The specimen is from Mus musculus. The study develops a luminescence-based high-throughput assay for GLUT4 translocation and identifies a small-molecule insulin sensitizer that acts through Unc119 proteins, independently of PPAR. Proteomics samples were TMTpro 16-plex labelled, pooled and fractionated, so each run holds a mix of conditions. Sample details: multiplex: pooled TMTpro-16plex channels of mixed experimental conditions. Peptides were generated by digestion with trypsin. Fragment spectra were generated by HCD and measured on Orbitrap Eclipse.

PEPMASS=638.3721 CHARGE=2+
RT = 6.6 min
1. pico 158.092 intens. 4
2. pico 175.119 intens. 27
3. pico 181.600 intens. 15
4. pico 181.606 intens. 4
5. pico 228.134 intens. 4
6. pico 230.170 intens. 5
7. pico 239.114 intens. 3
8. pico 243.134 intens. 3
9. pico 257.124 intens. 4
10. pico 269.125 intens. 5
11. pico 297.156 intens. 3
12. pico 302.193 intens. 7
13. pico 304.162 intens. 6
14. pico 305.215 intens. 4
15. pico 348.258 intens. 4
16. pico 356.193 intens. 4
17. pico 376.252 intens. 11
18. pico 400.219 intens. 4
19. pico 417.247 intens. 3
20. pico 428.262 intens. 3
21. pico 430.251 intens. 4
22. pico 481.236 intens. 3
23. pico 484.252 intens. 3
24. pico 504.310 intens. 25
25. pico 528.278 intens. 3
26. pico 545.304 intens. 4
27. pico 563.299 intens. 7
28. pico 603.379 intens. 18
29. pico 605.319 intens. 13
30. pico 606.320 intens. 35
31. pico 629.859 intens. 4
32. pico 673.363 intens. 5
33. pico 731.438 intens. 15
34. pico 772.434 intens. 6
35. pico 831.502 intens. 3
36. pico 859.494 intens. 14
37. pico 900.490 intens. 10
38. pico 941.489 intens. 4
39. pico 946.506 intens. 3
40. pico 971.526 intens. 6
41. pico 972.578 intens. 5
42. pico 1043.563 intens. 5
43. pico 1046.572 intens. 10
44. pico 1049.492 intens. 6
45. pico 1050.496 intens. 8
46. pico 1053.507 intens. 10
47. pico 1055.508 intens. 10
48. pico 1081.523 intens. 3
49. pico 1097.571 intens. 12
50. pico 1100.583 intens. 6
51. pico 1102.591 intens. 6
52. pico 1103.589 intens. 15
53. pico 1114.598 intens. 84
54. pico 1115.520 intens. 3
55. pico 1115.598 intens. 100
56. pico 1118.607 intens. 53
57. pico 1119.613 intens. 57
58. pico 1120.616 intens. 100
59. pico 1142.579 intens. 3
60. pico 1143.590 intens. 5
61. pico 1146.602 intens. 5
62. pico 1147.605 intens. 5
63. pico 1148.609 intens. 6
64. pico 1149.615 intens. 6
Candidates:
  [+304.2071]-AQVQQLER, probability 0.99
Theoretical neutral mass: 1274.7267 Da
Mass error: +2.3 ppm
Cleavages seen: 7 of 7
Source protein: Golgin subfamily A member 4 (Golga4, Q91VW5)
Location: 881-888
Protein's organism: Mus musculus
Order not fixed by the main ion series: none
Matched peaks:
- y1-NH3, 158.092
- y1, 175.119
- y2, 304.162
- cleaved tag, 305.215
- a1, 348.258
- int(QVQ), 356.193
- b1, 376.252
- y3-NH3, 400.219
- y3, 417.247
- int(QVQQ), 484.252
- b2, 504.310
- y4-NH3, 528.278
- y4, 545.304
- b3, 603.379
- precursor-NH3²⁺, 629.859
- y5, 673.363
- b4, 731.438
- y6, 772.434
- a5, 831.502
- b5, 859.494
- y7, 900.490
- b6, 972.578